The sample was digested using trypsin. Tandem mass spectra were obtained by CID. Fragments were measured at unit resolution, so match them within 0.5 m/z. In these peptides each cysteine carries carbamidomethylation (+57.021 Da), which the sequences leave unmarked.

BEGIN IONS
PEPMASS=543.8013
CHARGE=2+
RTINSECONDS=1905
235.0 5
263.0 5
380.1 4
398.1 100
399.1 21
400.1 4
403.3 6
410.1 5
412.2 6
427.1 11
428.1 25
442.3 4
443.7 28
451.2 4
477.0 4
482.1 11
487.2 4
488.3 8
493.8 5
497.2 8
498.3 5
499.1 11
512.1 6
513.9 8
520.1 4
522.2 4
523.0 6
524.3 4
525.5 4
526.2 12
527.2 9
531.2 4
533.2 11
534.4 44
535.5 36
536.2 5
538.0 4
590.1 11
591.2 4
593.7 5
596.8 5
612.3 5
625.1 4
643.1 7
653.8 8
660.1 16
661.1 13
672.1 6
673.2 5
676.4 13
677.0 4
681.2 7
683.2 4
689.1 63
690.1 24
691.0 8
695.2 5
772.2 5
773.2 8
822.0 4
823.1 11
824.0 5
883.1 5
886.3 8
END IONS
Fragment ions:
398.1: y4
497.2: y5
660.1: y6
773.2: y7
427.1: b5
590.1: b6
689.1: b7
380.1: y4-H2O
410.1: b5-NH3
672.1: b7-NH3
534.4: prec-H2O²⁺
399.1: y4 isotope
591.2: b6 isotope
690.1: b7 isotope
Putative peptide: GGAQLYVPPGK (secure, 99%)
Modified residues: none | Molecular formula: C50H79N13O14 | Precursor mass error: +1.0 ppm | Backbone bonds with an ion: 4 of 10 | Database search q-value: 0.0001